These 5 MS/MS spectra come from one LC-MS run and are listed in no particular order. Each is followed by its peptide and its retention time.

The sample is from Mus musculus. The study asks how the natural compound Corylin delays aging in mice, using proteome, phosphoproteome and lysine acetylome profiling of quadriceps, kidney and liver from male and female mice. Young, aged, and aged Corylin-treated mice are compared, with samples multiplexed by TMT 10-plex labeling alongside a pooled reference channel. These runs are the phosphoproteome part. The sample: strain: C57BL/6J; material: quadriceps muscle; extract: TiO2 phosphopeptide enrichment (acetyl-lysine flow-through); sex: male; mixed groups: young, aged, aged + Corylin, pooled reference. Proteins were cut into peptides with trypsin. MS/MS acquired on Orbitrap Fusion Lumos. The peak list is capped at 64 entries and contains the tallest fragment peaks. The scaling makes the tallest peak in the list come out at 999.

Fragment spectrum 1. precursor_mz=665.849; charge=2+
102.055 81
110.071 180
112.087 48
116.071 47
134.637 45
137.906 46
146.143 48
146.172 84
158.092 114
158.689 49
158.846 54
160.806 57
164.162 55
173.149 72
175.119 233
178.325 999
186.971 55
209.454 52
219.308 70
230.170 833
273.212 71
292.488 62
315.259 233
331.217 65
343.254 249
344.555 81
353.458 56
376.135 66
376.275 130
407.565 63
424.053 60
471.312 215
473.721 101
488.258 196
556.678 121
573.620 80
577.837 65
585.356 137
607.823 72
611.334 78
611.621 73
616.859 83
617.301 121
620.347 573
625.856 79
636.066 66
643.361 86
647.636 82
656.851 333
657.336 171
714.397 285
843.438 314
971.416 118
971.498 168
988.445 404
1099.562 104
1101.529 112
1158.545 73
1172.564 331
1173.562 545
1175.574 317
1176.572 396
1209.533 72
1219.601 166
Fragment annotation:
y1 +R	175.119
y4 +QQG	488.258
y5 +E	617.301
y8 +QNQ[Deamidated]	988.445
b1 +[TMT6plex]-I	343.254
b2 +Q	471.312
b3 +N	585.356
b4 +Q[Deamidated]	714.397
b5 +E	843.438
b6 +Q	971.498
b7 +Q	1099.562
y1-NH3	158.092
y8-NH3	971.416
a1	315.259
parent-NH3++	657.336
E immonium	102.055
R-NH3 immonium	112.087
whole tag	230.170
Leading candidate: [TMT6plex]-IQNQ[Deamidated]EQQGR
Conf.: very strong
Also possible: -
Elution time: 17.1 minutes

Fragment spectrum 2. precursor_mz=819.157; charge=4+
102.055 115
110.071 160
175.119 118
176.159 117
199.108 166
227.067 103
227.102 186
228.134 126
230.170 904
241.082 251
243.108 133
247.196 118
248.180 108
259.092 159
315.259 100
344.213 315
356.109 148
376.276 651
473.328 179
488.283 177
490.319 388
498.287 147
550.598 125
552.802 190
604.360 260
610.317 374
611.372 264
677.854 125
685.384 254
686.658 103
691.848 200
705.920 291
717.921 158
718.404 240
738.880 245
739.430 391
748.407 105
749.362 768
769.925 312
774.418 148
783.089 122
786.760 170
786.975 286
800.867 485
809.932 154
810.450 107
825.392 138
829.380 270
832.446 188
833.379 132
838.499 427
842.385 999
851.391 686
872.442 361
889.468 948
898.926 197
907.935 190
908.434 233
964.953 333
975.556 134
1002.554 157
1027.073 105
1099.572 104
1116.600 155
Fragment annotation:
y1 +K[TMT6plex]	376.276
y2 +N	490.319
y3 +N	604.360
y4 +N	718.404
y5 +N	832.446
y6 +G	889.468
y7 +I	1002.554
y8 +N	1116.600
b1 +[TMT6plex]-N	344.213
b3 +PG	498.287
b4 +I	611.372
b5 +Q	739.430
b6 +V	838.499
b7 +H	975.556
b7++	488.283
b8++ +E	552.802
b9++ +D	610.317
b10++ +Y	691.848
b11++ +D	749.362
b12++ +C	800.867
b13++ +T	851.391
b14++ +L	907.935
b15++ +N	964.953
y6-NH3	872.442
y8-NH3	1099.572
b13-H2O++	842.385
b14-H2O++	898.926
internal-QV	228.134
internal-NQ	243.108
E immonium	102.055
H immonium	110.071
whole tag	230.170
b14++ M+1	908.434
Leading candidate: [TMT6plex]-NPGIQVHEDYDCTLNQTNIGNNNNK[TMT6plex]
Conf.: very strong
Also possible: -
Elution time: 51.4 minutes

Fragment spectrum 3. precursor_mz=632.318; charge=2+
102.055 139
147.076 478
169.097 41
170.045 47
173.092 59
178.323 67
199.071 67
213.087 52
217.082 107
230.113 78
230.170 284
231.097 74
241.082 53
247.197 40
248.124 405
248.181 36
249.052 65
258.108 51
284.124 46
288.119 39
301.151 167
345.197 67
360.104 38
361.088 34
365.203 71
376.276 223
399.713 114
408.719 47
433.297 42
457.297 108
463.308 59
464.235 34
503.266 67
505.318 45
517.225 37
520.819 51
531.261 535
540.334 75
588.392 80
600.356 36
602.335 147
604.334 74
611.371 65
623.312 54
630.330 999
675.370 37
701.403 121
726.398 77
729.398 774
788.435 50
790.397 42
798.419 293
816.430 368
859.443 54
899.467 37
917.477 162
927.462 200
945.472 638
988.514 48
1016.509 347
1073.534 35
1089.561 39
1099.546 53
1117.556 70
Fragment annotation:
y1 +Q	147.076
y2 +T	248.124
b1 +[TMT6plex]-D	345.197
b3 +GE	531.261
b4 +V	630.330
b5 +V	729.398
b6 +S	816.430
b7 +E	945.472
b8 +A	1016.509
b9 +T	1117.556
y2-H2O	230.113
y2-NH3	231.097
y3-H2O	301.151
y5-H2O	517.225
b6-H2O	798.419
b7-H2O	927.462
b9-H2O	1099.546
a3	503.266
a4	602.335
a5	701.403
a6	788.435
a7	917.477
a8	988.514
a9	1089.561
parent-H2O++	623.312
internal-AT	173.092
internal-SE-H2O	199.071
internal-SE	217.082
internal-SEA	288.119
E immonium	102.055
whole tag	230.170
Leading candidate: [TMT6plex]-DGEVVSEATQ
Conf.: very strong
Also possible: -
Elution time: 28.1 minutes

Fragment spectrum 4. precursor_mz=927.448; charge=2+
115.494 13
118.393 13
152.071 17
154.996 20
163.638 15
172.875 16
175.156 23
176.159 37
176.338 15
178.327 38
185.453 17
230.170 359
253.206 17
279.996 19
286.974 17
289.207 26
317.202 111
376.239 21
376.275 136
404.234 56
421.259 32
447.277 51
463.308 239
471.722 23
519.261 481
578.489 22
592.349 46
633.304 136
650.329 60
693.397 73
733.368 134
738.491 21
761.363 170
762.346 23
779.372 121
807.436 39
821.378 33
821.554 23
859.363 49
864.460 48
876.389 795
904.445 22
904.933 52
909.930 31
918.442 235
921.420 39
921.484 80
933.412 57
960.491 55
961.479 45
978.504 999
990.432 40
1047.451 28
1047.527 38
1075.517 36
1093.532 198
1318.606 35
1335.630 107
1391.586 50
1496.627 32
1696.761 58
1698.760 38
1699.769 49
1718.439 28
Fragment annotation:
y1 +K[TMT6plex]	376.275
y2 +S	463.308
y3 +E	592.349
y4 +T	693.397
y5 +N	807.436
y6 +G	864.460
y7 +G	921.484
y8 +G	978.504
y9 +N[Deamidated]	1093.532
y11 +NQ	1335.630
b1 +[TMT6plex]-S	317.202
b2 +S	404.234
b3 +D	519.261
b4 +N	633.304
b5 +Q	761.363
b6 +N[Deamidated]	876.389
b7 +G	933.412
b8 +G	990.432
b9 +G	1047.451
b12 +NTE	1391.586
y8-H2O	960.491
y8-NH3	961.479
y9-H2O	1075.517
y11-NH3	1318.606
b6-NH3	859.363
a1	289.207
a2	376.239
a5	733.368
parent-H2O++	918.442
whole tag	230.170
Leading candidate: [TMT6plex]-SSDNQN[Deamidated]GGGNTESK[TMT6plex]
Conf.: very strong
Also possible: -
Elution time: 13.3 minutes

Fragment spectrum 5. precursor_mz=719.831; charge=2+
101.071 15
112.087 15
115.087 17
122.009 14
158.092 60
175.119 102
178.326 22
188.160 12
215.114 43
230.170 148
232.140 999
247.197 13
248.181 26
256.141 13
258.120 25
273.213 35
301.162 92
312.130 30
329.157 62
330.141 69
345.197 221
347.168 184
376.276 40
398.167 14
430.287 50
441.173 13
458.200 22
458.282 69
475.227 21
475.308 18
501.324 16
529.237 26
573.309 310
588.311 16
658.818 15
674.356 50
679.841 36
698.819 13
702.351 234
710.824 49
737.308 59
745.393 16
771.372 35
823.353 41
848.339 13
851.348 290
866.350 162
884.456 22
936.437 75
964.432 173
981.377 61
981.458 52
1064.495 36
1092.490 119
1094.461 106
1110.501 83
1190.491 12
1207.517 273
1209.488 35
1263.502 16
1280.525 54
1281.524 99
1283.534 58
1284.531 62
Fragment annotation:
y1 +R	175.119
y2 +G	232.140
y3 +N[Deamidated]	347.168
y4 +Q	475.227
y5 +L	588.311
y6 +C[Methylthio]	737.308
y7 +E	866.350
y8 +D	981.377
y9 +I	1094.461
b1 +[TMT6plex]-D	345.197
b2 +I	458.282
b3 +D	573.309
b4 +E	702.351
b5 +C[Methylthio]	851.348
b6 +L	964.432
b7 +Q	1092.490
b8 +N[Deamidated]	1207.517
y1-NH3	158.092
y2-NH3	215.114
y3-H2O	329.157
y3-NH3	330.141
y4-NH3	458.200
y7-H2O	848.339
b8-NH3	1190.491
a2	430.287
a4	674.356
a5	823.353
a6	936.437
a7	1064.495
parent-H2O++	710.824
Q immonium	101.071
R-NH3 immonium	112.087
whole tag	230.170
Leading candidate: [TMT6plex]-DIDEC[Methylthio]LQN[Deamidated]GR
Conf.: very strong
Also possible: -
Elution time: 53.0 minutes